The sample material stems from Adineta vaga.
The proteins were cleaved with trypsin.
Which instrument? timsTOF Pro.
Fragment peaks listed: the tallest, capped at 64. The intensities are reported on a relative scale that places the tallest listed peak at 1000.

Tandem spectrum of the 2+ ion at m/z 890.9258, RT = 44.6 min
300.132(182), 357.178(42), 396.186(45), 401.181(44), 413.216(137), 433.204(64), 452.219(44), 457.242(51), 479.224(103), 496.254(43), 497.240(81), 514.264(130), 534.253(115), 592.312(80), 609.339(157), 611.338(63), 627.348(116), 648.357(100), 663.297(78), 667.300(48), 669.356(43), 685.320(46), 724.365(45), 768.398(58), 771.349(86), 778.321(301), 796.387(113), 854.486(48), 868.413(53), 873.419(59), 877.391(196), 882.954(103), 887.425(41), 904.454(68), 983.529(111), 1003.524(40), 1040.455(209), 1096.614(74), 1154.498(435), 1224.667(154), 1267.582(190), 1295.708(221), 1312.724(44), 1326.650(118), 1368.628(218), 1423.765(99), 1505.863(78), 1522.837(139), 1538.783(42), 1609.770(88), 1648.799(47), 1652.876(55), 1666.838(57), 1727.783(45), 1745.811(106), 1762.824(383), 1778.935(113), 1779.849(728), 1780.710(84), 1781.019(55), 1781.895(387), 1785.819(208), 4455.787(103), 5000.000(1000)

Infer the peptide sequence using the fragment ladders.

The 2+ precursor at m/z 890.9258 corresponds to a neutral mass of 1779.837 Da.

y series | from C-terminus | start H2O + H+ (19.018):
y? 433.204: +414.186 = an open gap
y? 534.253: +101.049 = T
y? 663.297: +129.044 = E
y? 778.321: +115.024 = D
y? 877.391: +99.070 = V
y? 1040.455: +163.064 = Y
y? 1154.498: +114.043 = N
y? 1267.582: +113.084 = L/I
y? 1368.628: +101.046 = T
y? 1609.770: +241.142 = tentatively L/I + Q, order unknown
Gap between the last y ion and the whole peptide (MH+): 171.07 = tentatively G + N, order unknown

Beginning at a proton (1.007), read the b ions from the N-terminus:
b? 300.132: +299.125 = an open gap
b? 413.216: +113.084 = L/I
b? 514.264: +101.048 = T
b? 627.348: +113.084 = L/I
b? 904.454: +277.106 = tentatively N + Y, order unknown
b? 1003.524: +99.070 = V

b 300.132 plus y 1609.770 differs from the neutral mass plus two protons by 128.05 = Q

Result: <171.07>QLTLNYVDET<414.186>, incomplete where a mass is shown. L is written for L/I.

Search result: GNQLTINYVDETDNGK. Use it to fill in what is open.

171.07 = GN (calculated 171.064)
414.186 = DNGK (calculated 414.186)
Its calculated mass is 1779.828 Da, and the precursor gives 1779.837.

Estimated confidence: secure
Identified fragments:
  1154.498 y10
  778.321 y7
  1368.628 y12
  1040.455 y9
  877.391 y8
  1267.582 y11
  300.132 b3
  609.339 b6-H2O
  413.216 b4
  514.264 b5
  627.348 b6
  534.253 y5
  796.387 y14-H2O++
  1609.770 y14
  497.240 b5-NH3
  663.297 y6
  904.454 b8
  433.204 y4
  457.242 internal NQLT
  724.365 b7-NH3
  396.186 b4-NH3
  496.254 b5-H2O
  887.425 b8-NH3
  1003.524 b9